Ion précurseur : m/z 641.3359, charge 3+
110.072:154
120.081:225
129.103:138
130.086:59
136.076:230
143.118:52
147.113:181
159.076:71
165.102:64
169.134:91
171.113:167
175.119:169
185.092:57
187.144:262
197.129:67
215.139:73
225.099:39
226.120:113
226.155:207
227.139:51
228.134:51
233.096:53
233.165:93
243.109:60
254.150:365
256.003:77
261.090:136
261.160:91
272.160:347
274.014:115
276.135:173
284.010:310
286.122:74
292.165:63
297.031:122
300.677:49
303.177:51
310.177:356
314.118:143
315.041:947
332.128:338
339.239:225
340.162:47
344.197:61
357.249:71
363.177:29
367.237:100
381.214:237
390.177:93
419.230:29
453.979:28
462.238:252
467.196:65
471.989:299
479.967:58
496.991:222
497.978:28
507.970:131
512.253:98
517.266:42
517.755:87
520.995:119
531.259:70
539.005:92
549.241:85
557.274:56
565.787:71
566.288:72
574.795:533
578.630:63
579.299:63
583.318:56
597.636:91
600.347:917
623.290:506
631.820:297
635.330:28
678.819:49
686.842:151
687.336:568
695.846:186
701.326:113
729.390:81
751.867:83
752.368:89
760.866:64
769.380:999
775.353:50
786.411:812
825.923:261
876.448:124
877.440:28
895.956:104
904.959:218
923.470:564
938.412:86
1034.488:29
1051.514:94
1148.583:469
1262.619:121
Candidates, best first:
  LGTLFQNPQHGEPSLQR - 0.99
Mods: none | Chemical formula: C84H132N26O26 | Calculated mass: 1920.9806 Da | Precursor error: +2.7 ppm | Matched intensity: 59% | Bond coverage: 13 of 16 | From protein: Hepatocyte growth factor-like protein (MST1, P26927) | Residues: 538-554 | Species: Homo sapiens | Observed mass: 1920.986 Da | Order taken from the database: P8-Q9, P13-L15
Fragment assignments: 110.072: imm H, 120.081: imm F, 143.118: a2, 159.076: internal-GT, 171.113: b2, 175.119: y1, 185.092: internal-PS, 187.144: internal-TL-CO, 197.129: internal-TL-H2O, 215.139: internal-TL, 226.120: internal-PQ, 233.165: internal-LF-CO, 243.109: internal-QN, 254.150: b3-H2O, 261.160: internal-LF, 272.160: b3, 276.135: internal-FQ, 292.165: y5-NH3^2, 300.677: y5^2, 303.177: y2, 340.162: internal-QNP, 363.177: internal-PQH, 367.237: b4-H2O, 390.177: internal-FQN, 419.230: internal-GTLF, 462.238: y8^2, 517.266: y9-H2O^2, 517.755: y9-NH3^2, 549.241: internal-PQHGE, 565.787: y10-H2O^2, 566.288: y10-H2O^2 isotope, 574.795: y10^2, 583.318: y5-NH3, 600.347: y5, 631.820: y11^2, 635.330: precursor-H2O^3, 686.842: y12-H2O^2, 687.336: y12-NH3^2, 695.846: y12^2, 729.390: y6, 760.866: y13-NH3^2, 769.380: y13^2, 786.411: y7, 825.923: y14^2, 876.448: y15^2, 895.956: y16-H2O^2, 904.959: y16^2, 923.470: y8, 1148.583: y10, 1262.619: y11

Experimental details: The biological source of the sample is Homo sapiens. Peptides were fragmented with HCD.